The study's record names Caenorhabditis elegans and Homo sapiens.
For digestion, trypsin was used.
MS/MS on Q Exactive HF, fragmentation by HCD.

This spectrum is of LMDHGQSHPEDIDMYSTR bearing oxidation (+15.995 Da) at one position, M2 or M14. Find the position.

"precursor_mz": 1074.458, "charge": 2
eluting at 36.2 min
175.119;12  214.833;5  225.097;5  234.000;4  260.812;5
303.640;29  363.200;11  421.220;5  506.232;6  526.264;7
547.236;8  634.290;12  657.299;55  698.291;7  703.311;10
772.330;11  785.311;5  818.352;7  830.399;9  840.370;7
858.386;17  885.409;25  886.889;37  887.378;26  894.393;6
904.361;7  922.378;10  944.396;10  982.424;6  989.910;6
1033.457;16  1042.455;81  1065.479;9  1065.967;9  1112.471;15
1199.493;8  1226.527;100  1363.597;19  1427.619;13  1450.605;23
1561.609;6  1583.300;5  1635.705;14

The evidence from y5 at 657.299, y15^2 at 886.889 and y10 at 1226.527 fits M2 and not M14. The modification resides on M2; written in full, LM(+15.99)DHGQSHPEDIDMYSTR.

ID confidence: 0.99
Marked peaks: 175.119 y1 | 225.097 int SH | 363.200 y3 | 506.232 b5-CH4SO | 526.264 y4 | 634.290 b6-CH4SO | 657.299 y5 | 698.291 b6 | 772.330 y6 | 785.311 b7 | 818.352 y14^2 | 858.386 b8-CH4SO | 885.409 y7 | 886.889 y15^2 | 904.361 b8-H2O | 922.378 b8 | 944.396 y16^2 | 982.424 y8-H2O | 1042.455 precursor-CH4SO^2 | 1112.471 y9-NH3 | 1226.527 y10 | 1363.597 y11 | 1427.619 b13-CH4SO | 1450.605 y12 | 1635.705 y14